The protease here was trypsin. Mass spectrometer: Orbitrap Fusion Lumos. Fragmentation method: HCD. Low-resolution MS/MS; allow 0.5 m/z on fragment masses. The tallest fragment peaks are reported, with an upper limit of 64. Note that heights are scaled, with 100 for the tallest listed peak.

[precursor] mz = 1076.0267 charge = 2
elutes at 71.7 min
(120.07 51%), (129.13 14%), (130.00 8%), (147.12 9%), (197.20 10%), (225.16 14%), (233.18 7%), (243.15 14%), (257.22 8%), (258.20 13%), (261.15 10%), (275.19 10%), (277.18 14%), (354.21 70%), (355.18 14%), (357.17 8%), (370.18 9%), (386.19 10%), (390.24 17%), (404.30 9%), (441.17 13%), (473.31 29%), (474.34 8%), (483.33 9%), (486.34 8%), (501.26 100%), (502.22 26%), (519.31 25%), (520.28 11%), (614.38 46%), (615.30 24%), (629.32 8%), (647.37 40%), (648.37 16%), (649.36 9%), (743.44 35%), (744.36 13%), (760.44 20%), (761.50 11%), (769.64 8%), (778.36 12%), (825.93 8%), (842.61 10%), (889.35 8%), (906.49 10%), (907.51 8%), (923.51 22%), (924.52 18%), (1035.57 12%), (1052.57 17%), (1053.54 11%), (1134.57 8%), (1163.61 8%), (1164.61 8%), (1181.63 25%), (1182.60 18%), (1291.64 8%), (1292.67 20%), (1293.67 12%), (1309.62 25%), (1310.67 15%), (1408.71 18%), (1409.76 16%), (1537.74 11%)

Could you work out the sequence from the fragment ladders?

Neutral precursor mass: 2150.039 Da, from m/z 1076.0267 at charge 2+.

From a start of water plus a proton (19.018), the y ions read from the C-terminal end:
y1 147.12: +128.10 = K/Q
y2 275.19: +128.07 = K/Q
y3 404.30: +129.11 = E
y4 519.31: +115.01 = D
y5 647.37: +128.06 = K/Q
y6 760.44: +113.07 = L/I
y7 923.51: +163.07 = Y
y8 1052.57: +129.06 = E
y9 1181.63: +129.06 = E
y10 1309.62: +127.99 = K/Q
y11 1408.71: +99.09 = V
y12 1537.74: +129.03 = E
Difference between MH+ and the last y ion: 613.31 = an unresolved gap

b ladder from the N-terminus, baseline proton = 1.007:
b2 225.16: +224.15 = a gap consistent with H + S
b3 354.21: +129.05 = E
b4 501.26: +147.05 = F
b5 614.38: +113.12 = L/I
b6 743.44: +129.06 = E
b7 842.61: +99.17 = V

Partial sequence: [224.15 Da]EFLEV(K/Q)EEYL(K/Q)DE(K/Q)(K/Q). L is written for L/I.

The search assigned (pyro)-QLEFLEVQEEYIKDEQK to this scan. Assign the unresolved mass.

224.15 = (pyro)-QL (calculated 224.116)
Its calculated mass is 2150.042 Da, and the precursor gives 2150.039.

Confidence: 0.99
What each peak is:
- 120.07: F immonium
- 129.13: y1-H2O
- 147.12: y1
- 197.20: a2
- 225.16: b2
- 257.22: y2-H2O
- 258.20: y2-NH3
- 275.19: y2
- 354.21: b3
- 355.18: b3 isotope
- 386.19: y3-H2O
- 404.30: y3
- 473.31: a4
- 483.33: b4-H2O
- 501.26: b4
- 519.31: y4
- 520.28: y4 isotope
- 614.38: b5
- 615.30: b5 isotope
- 629.32: y5-H2O
- 647.37: y5
- 648.37: y5 isotope
- 743.44: b6
- 744.36: b6 isotope
- 760.44: y6
- 761.50: y6 isotope
- 769.64: y12++
- 825.93: y13++
- 842.61: b7
- 906.49: y7-NH3
- 923.51: y7
- 1035.57: y8-NH3
- 1052.57: y8
- 1053.54: y8 isotope
- 1163.61: y9-H2O
- 1164.61: y9-NH3
- 1181.63: y9
- 1182.60: y9 isotope
- 1291.64: y10-H2O
- 1292.67: y10-NH3
- 1293.67: y10-NH3 isotope
- 1309.62: y10
- 1310.67: y10 isotope
- 1408.71: y11
- 1409.76: y11 isotope
- 1537.74: y12